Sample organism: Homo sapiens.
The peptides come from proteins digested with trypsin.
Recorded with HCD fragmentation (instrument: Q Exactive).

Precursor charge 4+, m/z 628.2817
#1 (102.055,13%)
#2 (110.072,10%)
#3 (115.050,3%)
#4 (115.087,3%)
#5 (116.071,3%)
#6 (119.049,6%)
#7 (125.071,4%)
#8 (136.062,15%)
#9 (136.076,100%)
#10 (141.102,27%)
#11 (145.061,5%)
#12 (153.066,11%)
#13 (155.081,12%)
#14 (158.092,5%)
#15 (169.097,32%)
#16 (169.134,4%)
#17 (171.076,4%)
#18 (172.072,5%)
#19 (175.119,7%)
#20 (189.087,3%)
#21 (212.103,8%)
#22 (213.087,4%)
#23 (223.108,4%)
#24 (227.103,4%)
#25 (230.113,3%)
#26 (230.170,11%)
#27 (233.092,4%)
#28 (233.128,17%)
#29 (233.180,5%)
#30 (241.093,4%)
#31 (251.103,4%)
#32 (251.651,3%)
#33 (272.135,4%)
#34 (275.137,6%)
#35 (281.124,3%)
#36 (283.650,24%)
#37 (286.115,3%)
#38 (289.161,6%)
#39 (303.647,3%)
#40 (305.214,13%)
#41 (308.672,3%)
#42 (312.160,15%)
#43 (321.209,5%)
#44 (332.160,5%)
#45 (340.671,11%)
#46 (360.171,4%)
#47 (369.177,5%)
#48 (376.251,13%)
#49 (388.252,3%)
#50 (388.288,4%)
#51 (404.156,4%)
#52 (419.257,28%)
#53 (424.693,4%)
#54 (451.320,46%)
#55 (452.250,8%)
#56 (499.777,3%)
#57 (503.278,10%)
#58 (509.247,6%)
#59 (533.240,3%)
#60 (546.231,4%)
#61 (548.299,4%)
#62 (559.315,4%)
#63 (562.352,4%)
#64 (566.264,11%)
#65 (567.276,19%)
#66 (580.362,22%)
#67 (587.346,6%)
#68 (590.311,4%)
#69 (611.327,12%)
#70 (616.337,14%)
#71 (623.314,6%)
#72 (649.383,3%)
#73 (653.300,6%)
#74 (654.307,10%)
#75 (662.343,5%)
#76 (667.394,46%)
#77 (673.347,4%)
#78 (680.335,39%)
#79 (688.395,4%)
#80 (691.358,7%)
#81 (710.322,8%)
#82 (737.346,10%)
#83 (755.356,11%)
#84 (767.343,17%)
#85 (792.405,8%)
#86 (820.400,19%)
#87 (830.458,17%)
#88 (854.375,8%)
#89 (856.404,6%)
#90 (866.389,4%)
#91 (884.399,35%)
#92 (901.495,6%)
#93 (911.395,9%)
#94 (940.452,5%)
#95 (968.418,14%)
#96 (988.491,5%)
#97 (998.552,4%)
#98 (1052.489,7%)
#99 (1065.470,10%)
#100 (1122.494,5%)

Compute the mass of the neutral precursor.
2509.098 Da, from (m/z − 1.00728) × 4.

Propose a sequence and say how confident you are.
1) [+304.2071]-NM[+15.9949]GGPYGGGNYGPGGSGGSGGYGGR	almost certain

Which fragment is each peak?
136.076,imm(Y)
680.335,b4+
419.257,b1+
767.343,y9+
968.418,y12+
616.337,b4-CH4SO+
305.214,cleaved tag
566.264,y6+
1065.470,y13+
911.395,y11+
854.375,y10+
212.103,int GGP
710.322,y8+
175.119,y1+
653.300,y7+
289.161,y3+
509.247,y5+
623.314,b3+
940.452,b6+
172.072,int GGG
158.092,y1-NH3+
1122.494,y14+
272.135,y3-NH3+
546.231,int PYGGGN
559.315,b3-CH4SO+
533.240,y13++
286.115,int GGGN

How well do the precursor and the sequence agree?
The m/z should be 628.2823 in theory, so the error is -1.0 ppm.

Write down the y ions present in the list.
y1, y3, y5, y6, y7, y8, y9, y10, y11, y12, y13 and y14.

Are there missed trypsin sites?
It has none.